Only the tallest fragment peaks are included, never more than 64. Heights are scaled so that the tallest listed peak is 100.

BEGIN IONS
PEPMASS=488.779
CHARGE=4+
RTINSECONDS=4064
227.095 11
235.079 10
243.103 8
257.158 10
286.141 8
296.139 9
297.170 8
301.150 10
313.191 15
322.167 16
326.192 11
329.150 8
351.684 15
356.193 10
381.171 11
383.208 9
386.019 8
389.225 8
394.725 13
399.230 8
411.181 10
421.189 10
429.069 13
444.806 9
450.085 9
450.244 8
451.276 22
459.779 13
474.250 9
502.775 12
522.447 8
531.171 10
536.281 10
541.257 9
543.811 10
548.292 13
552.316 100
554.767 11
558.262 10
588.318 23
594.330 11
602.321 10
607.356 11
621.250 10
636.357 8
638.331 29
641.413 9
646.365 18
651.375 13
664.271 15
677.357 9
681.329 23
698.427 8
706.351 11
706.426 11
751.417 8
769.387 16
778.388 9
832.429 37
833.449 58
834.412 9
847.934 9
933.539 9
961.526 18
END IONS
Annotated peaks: y4 552.316, y5 +V 651.375, y5^2 326.192, b8 833.449, b16^2 751.417, internal ALQH 450.244
Best candidate: VALQHNLGLGGAAVVTLYR, 60% / anything else, 40%

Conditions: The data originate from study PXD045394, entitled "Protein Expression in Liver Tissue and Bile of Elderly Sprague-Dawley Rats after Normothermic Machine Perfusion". Sample: Rattus norvegicus. Conditions of this sample: strain: Sprague-Dawley; material: liver tissue. enzyme=trypsin. What were the spectra measured on? impact II.